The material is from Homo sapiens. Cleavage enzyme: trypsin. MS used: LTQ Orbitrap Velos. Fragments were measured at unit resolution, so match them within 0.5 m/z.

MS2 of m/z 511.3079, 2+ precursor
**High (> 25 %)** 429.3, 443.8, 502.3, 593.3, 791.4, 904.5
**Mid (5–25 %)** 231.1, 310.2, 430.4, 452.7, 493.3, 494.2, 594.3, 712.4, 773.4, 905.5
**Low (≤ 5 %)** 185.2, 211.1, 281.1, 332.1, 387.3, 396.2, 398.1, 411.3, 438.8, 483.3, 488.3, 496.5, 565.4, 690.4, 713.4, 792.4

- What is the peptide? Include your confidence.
  1. LPVPWPTLV: 99%

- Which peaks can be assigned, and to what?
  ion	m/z
b2	211.1
y2	231.1
b3	310.2
y4	429.3
y4 M+1	430.4
p-H2O^2	502.3
b5	593.3
b5 M+1	594.3
b6	690.4
y6	712.4
y6 M+1	713.4
b7-H2O	773.4
b7	791.4
b7 M+1	792.4
b8	904.5
b8 M+1	905.5

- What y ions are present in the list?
  y2, y4 and y6.